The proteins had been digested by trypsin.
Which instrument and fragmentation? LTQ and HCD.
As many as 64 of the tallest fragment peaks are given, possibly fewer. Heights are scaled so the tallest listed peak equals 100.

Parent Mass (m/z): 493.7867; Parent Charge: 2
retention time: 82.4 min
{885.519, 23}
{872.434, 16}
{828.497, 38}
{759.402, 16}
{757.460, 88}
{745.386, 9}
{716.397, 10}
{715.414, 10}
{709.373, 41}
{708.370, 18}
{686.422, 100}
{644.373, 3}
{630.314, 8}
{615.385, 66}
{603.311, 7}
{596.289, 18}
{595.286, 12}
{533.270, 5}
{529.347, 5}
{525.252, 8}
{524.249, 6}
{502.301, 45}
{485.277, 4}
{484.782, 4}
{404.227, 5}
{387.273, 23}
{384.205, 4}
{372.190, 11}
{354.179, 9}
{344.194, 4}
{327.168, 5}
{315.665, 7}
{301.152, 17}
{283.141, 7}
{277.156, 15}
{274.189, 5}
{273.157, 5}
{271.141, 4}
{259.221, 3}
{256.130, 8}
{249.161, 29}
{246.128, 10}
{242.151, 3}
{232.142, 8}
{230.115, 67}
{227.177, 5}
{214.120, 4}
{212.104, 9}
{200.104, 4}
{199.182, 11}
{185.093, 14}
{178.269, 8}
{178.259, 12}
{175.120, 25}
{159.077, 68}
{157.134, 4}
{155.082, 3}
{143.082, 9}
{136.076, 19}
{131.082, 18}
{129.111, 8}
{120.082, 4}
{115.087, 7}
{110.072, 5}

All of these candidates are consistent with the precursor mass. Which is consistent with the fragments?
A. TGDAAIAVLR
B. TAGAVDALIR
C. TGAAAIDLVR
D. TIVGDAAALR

C, that is, TGAAAIDLVR.

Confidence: 0.99
Marked peaks: 115.087 = internal-AA-CO | 131.082 = a2 | 143.082 = internal-AA | 159.077 = b2 | 175.120 = y1 | 200.104 = internal-GAA | 212.104 = b3-H2O | 214.120 = internal-AAA | 230.115 = b3 | 271.141 = internal-GAAA | 273.157 = a4 | 274.189 = y2 | 283.141 = b4-H2O | 301.152 = b4 | 344.194 = a5 | 354.179 = b5-H2O | 372.190 = b5 | 387.273 = y3 | 484.782 = parent-H2O^2 | 485.277 = b6 | 502.301 = y4 | 615.385 = y5 | 686.422 = y6 | 757.460 = y7 | 828.497 = y8 | 885.519 = y9